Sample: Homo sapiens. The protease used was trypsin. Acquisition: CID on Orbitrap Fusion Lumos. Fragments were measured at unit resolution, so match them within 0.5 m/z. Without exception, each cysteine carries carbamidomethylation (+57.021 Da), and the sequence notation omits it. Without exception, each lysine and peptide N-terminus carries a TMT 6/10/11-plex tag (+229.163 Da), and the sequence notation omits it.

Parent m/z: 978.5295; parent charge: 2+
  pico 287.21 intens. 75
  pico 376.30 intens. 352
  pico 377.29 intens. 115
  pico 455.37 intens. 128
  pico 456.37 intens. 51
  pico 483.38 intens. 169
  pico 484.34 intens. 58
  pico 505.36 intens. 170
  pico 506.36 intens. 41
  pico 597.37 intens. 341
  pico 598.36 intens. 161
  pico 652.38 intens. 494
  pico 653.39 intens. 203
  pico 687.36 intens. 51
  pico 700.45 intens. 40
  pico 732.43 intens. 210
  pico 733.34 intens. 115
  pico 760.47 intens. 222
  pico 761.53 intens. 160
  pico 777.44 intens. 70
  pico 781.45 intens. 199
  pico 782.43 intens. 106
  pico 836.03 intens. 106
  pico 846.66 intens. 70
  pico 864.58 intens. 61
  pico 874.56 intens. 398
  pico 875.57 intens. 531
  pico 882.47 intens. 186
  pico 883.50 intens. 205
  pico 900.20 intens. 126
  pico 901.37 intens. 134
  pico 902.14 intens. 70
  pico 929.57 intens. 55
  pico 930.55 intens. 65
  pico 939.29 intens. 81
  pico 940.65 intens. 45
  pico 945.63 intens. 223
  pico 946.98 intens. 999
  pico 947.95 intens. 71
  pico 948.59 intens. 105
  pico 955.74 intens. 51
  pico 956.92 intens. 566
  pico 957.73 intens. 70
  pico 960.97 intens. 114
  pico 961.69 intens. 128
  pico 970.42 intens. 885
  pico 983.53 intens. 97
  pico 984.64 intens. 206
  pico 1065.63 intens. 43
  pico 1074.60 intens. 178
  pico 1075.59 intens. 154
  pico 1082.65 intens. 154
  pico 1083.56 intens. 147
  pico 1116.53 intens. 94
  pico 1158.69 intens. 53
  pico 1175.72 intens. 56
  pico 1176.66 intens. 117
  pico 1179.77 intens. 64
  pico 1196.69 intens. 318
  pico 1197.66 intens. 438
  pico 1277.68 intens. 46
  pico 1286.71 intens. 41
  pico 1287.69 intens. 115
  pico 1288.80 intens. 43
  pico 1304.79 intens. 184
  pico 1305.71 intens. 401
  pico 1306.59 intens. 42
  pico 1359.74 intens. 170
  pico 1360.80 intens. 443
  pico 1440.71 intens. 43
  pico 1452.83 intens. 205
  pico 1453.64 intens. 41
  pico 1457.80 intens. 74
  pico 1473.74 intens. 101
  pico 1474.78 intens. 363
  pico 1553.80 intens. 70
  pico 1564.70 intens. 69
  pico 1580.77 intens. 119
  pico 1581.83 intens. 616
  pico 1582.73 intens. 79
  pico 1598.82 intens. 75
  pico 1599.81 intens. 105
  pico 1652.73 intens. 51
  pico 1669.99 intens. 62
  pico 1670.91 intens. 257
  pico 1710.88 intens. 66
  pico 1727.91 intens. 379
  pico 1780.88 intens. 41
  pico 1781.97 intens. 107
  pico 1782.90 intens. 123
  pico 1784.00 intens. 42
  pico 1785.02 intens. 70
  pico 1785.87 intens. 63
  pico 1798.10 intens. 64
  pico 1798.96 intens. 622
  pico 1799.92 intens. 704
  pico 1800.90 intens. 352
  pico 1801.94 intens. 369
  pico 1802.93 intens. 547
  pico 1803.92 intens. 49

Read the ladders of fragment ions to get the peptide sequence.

Since the precursor at m/z 978.5295 has charge 2+, its neutral mass is 1955.044 Da.

y series, read from the C-terminus, starting from water plus a proton (19.018):
y1 376.30: +357.28 = K(+229.16)
y2 505.36: +129.06 = E
y3 652.38: +147.02 = F
y4 781.45: +129.07 = E
y5 882.47: +101.02 = T
y6 983.53: +101.06 = T
y7 1082.65: +99.12 = V
y8 1196.69: +114.04 = N
y9 1359.74: +163.05 = Y
y10 1473.74: +114.00 = N
y12 1669.99: +196.25 = a gap, perhaps P + V
Mass difference, last y ion to MH+: 286.06 = G with the terminal +229.16

b series | from N-terminus | start H+ (1.007):
b1 287.21: +286.20 = G with the terminal +229.16
b3 483.38: +196.17 = a gap, perhaps P + V
b4 597.37: +113.99 = N
b5 760.47: +163.10 = Y
b6 874.56: +114.09 = N
b8 1074.60: +200.04 = a gap, perhaps A + E, or L/I + S, or T + V
b9 1175.72: +101.12 = T
b10 1304.79: +129.07 = E
b12 1580.77: +275.98 = a gap, perhaps E + F, or E + M(+15.99), or L/I + Y
From the last b ion to the whole peptide (MH+, less water): 357.27 = K(+229.16)

Together the steps give G[196.17]NYNVTTEFEK, with each open stretch written as its mass.

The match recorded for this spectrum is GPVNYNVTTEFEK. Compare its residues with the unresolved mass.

Gap 196.17 -> PV (196.121)
The whole peptide comes to 1955.041 Da, against 1955.044 measured.

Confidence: secure, 99%
Assigned peaks: 376.30 [y1] | 505.36 [y2] | 652.38 [y3] | 781.45 [y4] | 882.47 [y5] | 983.53 [y6] | 1082.65 [y7] | 1196.69 [y8] | 1359.74 [y9] | 1473.74 [y10] | 1669.99 [y12] | 287.21 [b1] | 483.38 [b3] | 597.37 [b4] | 760.47 [b5] | 874.56 [b6] | 1074.60 [b8] | 1175.72 [b9] | 1304.79 [b10] | 1580.77 [b12] | 864.58 [y5-18] | 1065.63 [y7-17] | 1179.77 [y8-17] | 1158.69 [b9-17] | 1286.71 [b10-18] | 1287.69 [b10-17] | 455.37 [a3] | 732.43 [a5] | 970.42 [p-17^2] | 377.29 [y1 M+1] | 484.34 [b3 M+1] | 506.36 [y2 M+1] | 598.36 [b4 M+1] | 653.39 [y3 M+1] | 782.43 [y4 M+1] | 1075.59 [b8 M+1] | 1288.80 [b10-17 M+1]